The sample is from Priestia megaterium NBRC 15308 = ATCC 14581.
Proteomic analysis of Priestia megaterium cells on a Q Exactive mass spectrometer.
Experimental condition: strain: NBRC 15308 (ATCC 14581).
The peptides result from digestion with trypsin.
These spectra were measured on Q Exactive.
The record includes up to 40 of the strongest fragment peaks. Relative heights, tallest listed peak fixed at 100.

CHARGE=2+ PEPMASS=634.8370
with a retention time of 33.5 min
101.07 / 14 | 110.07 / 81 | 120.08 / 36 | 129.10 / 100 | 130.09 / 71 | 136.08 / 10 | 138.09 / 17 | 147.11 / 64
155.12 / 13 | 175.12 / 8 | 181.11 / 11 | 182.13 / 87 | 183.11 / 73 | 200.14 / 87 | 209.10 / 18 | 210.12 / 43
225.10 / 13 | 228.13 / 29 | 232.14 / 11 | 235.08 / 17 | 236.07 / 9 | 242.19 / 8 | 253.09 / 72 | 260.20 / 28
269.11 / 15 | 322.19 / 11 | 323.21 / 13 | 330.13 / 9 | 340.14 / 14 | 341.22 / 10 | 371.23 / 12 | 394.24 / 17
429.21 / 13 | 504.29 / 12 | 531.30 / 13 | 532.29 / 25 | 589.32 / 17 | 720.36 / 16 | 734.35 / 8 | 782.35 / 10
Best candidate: QVIAHMAEELK
Est. probability: 0.99
Other contenders: none close
Elemental formula: C55H93N15O17S | Theoretical neutral mass: 1267.6595 Da | Precursor error: -0.0 ppm | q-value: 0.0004 | Source protein: Glycerol-3-phosphate dehydrogenase (BG04_2825, A0A0B6ASZ3) | Residues: 514-524 | Taxon: Priestia megaterium
Identified fragments:
- y1-H2O, 129.10
- a2, 200.14
- immonium H, 110.07
- y1-NH3, 130.09
- y1, 147.11
- b2-H2O, 210.12
- b2, 228.13
- y2, 260.20
- b5-NH3, 532.29
- int AH, 209.10
- b4-H2O, 394.24
- y5, 589.32
- y6, 720.36
- int HM, 269.11
- int AHM, 340.14
- a1, 101.07
- b5-H2O, 531.30
- y7²⁺, 429.21
- b3-H2O, 323.21
- y3-H2O, 371.23
- int IAH, 322.19
- int AH-CO, 181.11
- b3, 341.22
- int AEE, 330.13
- b7-NH3, 734.35
- y2-H2O, 242.19